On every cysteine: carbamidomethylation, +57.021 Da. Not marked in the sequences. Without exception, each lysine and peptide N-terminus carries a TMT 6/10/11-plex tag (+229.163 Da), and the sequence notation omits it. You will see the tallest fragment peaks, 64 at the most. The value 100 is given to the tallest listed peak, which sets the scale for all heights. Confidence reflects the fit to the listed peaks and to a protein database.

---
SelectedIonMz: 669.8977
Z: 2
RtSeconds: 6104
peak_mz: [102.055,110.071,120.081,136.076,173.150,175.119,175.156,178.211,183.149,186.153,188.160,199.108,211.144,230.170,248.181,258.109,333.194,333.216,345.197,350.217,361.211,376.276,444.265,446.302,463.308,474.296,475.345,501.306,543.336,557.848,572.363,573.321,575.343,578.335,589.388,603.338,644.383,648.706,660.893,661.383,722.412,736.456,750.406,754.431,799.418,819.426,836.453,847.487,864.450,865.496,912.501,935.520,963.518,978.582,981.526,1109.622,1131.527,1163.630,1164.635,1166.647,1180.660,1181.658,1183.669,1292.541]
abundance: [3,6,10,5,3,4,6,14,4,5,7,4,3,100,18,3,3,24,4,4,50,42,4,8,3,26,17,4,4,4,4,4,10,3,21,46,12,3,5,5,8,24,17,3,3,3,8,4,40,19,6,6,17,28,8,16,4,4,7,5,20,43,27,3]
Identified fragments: 376.28 -> y1, 475.35 -> y2, 589.39 -> y3, 736.46 -> y4, 865.50 -> y5, 978.58 -> y6, 361.21 -> b1, 474.30 -> b2, 603.34 -> b3, 750.41 -> b4, 864.45 -> b5, 963.52 -> b6, 572.36 -> y3-NH3, 847.49 -> y5-H2O, 333.22 -> a1, 446.30 -> a2, 575.34 -> a3, 722.41 -> a4, 836.45 -> a5, 935.52 -> a6, 660.89 -> p-H2O++, 661.38 -> p-NH3++, 102.06 -> E immonium, 120.08 -> F immonium, 230.17 -> intact tag
First choice: MLEFNVK
Chance of being right: 0.99
PTMs: only the fixed ones | Calculated monoisotopic mass: 1337.7783 Da | Protein: Complement C5 (C5, A0ABI7X0N2) | Species: Felis catus | Neutral mass: 1337.781 Da | Stretches of unproven order: none

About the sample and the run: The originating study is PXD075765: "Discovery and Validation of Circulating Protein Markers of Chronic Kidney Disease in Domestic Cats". The biological source of the sample is Felis catus. Proteolysis was carried out with trypsin. The experiment used Orbitrap Fusion Lumos as its mass spectrometer.